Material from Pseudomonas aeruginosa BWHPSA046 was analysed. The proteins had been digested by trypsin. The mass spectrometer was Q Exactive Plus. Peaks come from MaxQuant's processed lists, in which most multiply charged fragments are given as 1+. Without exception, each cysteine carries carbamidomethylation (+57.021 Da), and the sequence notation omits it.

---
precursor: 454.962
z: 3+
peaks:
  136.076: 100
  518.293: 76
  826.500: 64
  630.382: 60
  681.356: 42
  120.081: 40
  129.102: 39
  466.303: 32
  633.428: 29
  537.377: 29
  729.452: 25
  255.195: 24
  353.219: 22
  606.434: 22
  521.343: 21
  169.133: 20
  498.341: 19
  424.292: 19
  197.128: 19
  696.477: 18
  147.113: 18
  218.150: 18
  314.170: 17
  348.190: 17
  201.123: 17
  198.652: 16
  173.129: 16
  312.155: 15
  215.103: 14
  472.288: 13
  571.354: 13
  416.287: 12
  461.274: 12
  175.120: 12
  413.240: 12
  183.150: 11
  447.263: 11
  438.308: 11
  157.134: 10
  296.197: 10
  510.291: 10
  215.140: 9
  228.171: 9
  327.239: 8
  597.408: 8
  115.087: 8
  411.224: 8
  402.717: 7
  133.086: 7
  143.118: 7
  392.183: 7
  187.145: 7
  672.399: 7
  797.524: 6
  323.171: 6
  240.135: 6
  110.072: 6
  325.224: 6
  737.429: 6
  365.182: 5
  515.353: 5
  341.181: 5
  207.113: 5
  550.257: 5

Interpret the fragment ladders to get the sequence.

With a charge of 3+, the precursor at m/z 454.962 amounts to 1361.864 Da as a neutral molecule.

y series, C-terminal end first, starting from the mass of water plus a proton (19.018):
y1 147.113: +128.095 = K
y2 218.150: +71.037 = A
y4 416.287: +198.137 = a gap consistent with V + V
y5 515.353: +99.066 = V
y6 630.382: +115.029 = D
y7 729.452: +99.070 = V
y8 826.500: +97.048 = P
MH+ minus the last y ion: 536.37 = a stretch of undetermined residues

b series, reading in from the N-terminus, initial value a proton (1.007):
b2 228.171: +227.164 = a gap that could be K + V
b3 327.239: +99.068 = V
b4 424.292: +97.053 = P
b5 537.377: +113.085 = L/I

Together the steps give [227.164 Da]VPLPVDV[198.137 Da]AK, with each open stretch written as its mass. Any L could be I.

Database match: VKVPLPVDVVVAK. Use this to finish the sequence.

227.164: VK, 227.163 by calculation
198.137: VV, 198.137 by calculation
Its calculated mass is 1361.865 Da, and the precursor gives 1361.864.

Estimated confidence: very strong
What each peak is:
826.50  y8
630.38  y6
129.10  y1-18
537.38  b5
729.45  y7
424.29  b4
147.11  y1
218.15  y2
314.17  int VDV
201.12  y2-17
312.16  int PVD
416.29  y4
413.24  int VDVV
438.31  int KVPL
510.29  int PVDVV
228.17  b2
327.24  b3
411.22  int PVDV
325.22  int KVP
515.35  y5